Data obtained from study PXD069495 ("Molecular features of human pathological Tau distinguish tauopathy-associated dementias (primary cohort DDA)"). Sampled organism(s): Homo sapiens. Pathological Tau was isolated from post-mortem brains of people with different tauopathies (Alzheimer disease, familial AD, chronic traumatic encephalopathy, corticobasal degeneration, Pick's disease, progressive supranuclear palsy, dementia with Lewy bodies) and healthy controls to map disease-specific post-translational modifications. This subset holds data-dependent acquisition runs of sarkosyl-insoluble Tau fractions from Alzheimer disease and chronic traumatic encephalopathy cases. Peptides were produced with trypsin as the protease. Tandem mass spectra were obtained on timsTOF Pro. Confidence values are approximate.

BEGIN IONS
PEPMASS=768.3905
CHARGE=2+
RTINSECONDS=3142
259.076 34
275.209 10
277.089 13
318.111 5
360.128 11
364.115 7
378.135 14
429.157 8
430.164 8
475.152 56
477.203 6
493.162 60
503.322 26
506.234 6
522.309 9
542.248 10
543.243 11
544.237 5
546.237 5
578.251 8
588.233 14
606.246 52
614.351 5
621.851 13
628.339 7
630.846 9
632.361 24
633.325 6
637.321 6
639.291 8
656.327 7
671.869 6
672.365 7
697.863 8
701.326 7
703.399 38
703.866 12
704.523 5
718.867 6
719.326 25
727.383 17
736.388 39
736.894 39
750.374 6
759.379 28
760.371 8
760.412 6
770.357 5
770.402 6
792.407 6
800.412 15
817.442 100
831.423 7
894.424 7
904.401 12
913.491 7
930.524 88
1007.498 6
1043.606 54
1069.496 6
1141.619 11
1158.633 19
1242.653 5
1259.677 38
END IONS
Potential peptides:
* [Acetyl]-SM[Oxidation]TDLLNAEDIKK: secure
Modifications: acetylation on the N-terminus and oxidation on M2
Elemental formula: C64H110N16O25S
Precursor error: +7.5 ppm
Explained intensity: 81%
From protein: Parvalbumin alpha (PVALB, P20472)
Order taken from the database: D10-I11
Identified fragments:
y2 275.209
y4 503.322
y5 632.361
y6 703.399
y7 817.442
y8 930.524
y9 1043.606
y9(2+) 522.309
y10 1158.633
y11 1259.677
y12(2+) 703.866
b2 277.089
b3 378.135
b4 493.162
b5 606.246
b6 719.326
b8 904.401
y5-H2O 614.351
y7-NH3 800.412
y8-NH3 913.491
y10-NH3 1141.619
y11-NH3 1242.653
y12-CH4SO(2+) 671.869
b2-H2O 259.076
b3-H2O 360.128
b4-H2O 475.152
b5-CH4SO 542.248
b5-H2O 588.233
b6-H2O 701.326
a5 578.251
precursor-CH4SO(2+) 736.388
precursor-H2O(2+) 759.379
internal M[Oxidation]TD 364.115
internal M[Oxidation]TDL 477.203
y12-CH4SO(2+) isotope 672.365
precursor-CH4SO(2+) isotope 736.894